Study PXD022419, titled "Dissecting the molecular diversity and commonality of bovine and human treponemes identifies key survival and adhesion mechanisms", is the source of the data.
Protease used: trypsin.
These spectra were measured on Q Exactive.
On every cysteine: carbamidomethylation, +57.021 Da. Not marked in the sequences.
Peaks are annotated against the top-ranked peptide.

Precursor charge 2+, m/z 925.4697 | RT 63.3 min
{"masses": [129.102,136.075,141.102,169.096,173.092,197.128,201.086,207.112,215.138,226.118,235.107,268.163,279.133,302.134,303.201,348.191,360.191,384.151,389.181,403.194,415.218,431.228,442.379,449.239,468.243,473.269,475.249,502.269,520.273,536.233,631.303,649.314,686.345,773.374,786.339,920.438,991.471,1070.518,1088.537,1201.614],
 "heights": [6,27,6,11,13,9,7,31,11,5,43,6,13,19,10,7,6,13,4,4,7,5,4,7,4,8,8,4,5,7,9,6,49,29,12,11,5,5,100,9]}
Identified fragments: 303.201 is y3, 475.249 is y5, 686.345 is y7, 773.374 is y8, 920.438 is y9, 991.471 is y10, 1088.537 is y11, 1201.614 is y12, 235.107 is b2, 348.191 is b3, 449.239 is b4, 520.273 is b5, 649.314 is b6, 129.102 is y1-H2O, 1070.518 is y11-H2O, 431.228 is b4-H2O, 502.269 is b5-H2O, 631.303 is b6-H2O, 207.112 is a2, 141.102 is int. PA-CO, 169.096 is int. PA, 173.092 is int. TA, 197.128 is int. IT-H2O, 201.086 is int. AE, 215.138 is int. IT, 302.134 is int. TAE, 384.151 is int. PNGD, 403.194 is int. PAFS, 415.218 is int. ITAE, 136.075 is Y immonium
Sequences that fit: {"AYITAELPAFSPNGDGVK": "99%"}
Modifications: none
Formula: C84H128N20O27
Monoisotopic mass: 1848.9258 Da
Error: -0.5 ppm
Explained intensity: 87%
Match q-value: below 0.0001
Protein match: OmpA-like domain-containing protein (HMPREF9195_00885, A0AA87NSX2)
Observed mass: 1848.925 Da
Order taken from the database: A1-Y2, P12-N13, G14-D15, G16-K18